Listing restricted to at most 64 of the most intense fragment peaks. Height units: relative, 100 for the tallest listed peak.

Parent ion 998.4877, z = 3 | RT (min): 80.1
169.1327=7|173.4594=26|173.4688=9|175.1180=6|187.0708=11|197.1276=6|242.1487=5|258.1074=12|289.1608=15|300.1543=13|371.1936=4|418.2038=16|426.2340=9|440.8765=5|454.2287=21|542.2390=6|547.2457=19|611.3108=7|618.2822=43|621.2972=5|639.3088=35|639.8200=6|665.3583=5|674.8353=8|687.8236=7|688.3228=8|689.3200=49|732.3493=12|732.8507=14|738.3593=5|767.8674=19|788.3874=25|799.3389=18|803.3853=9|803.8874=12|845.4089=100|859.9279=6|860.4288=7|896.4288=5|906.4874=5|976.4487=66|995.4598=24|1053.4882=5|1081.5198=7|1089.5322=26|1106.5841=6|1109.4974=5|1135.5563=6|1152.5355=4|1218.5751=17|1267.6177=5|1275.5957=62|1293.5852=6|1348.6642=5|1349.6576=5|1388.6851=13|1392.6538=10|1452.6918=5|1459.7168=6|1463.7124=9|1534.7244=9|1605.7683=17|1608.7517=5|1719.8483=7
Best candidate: GEAPVGQC(+57.02)PVGGPSVAAAIGEIMGVAAEEGGR
Confidence: almost certain
Elemental formula: C125H205N37O44S2
Calculated monoisotopic mass: 2992.4383 Da
Matched intensity: 74%
Bonds covered: 23 of 31
Precursor neutral mass: 2992.441 Da
Stretches of unproven order: G1-E2, P4-V5, G6-Q7, P9-V10, P13-S14
Fragment assignments:
169.1327=7 (internal PV-28)|173.4594=26 (n/a)|173.4688=9 (n/a)|175.1180=6 (y1)|187.0708=11 (b2)|197.1276=6 (internal PV)|242.1487=5 (internal VAA)|258.1074=12 (b3)|289.1608=15 (y3)|300.1543=13 (internal IGE)|371.1936=4 (internal AIGE)|418.2038=16 (y4)|426.2340=9 (a5)|440.8765=5 (n/a)|454.2287=21 (b5)|542.2390=6 (internal PVGQC(+57.02))|547.2457=19 (y5)|611.3108=7 (a7)|618.2822=43 (y6)|621.2972=5 (b7-18)|639.3088=35 (b7)|639.8200=6 (n/a)|665.3583=5 (n/a)|674.8353=8 (n/a)|687.8236=7 (n/a)|688.3228=8 (n/a)|689.3200=49 (y7)|732.3493=12 (n/a)|732.8507=14 (n/a)|738.3593=5 (n/a)|767.8674=19 (n/a)|788.3874=25 (y8)|799.3389=18 (b8)|803.3853=9 (n/a)|803.8874=12 (n/a)|845.4089=100 (y9)|859.9279=6 (n/a)|860.4288=7 (n/a)|896.4288=5 (n/a)|906.4874=5 (n/a)|976.4487=66 (y10)|995.4598=24 (b10)|1053.4882=5 (n/a)|1081.5198=7 (n/a)|1089.5322=26 (y11)|1106.5841=6 (n/a)|1109.4974=5 (b12)|1135.5563=6 (n/a)|1152.5355=4 (n/a)|1218.5751=17 (y12)|1267.6177=5 (n/a)|1275.5957=62 (y13)|1293.5852=6 (b14)|1348.6642=5 (n/a)|1349.6576=5 (n/a)|1388.6851=13 (y14)|1392.6538=10 (b15)|1452.6918=5 (n/a)|1459.7168=6 (y15)|1463.7124=9 (n/a)|1534.7244=9 (b17)|1605.7683=17 (b18)|1608.7517=5 (n/a)|1719.8483=7 (n/a)

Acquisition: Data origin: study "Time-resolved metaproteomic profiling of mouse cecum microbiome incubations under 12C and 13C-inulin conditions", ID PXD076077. Digestion enzyme: trypsin. Instrument: Orbitrap Fusion (fragmentation by HCD).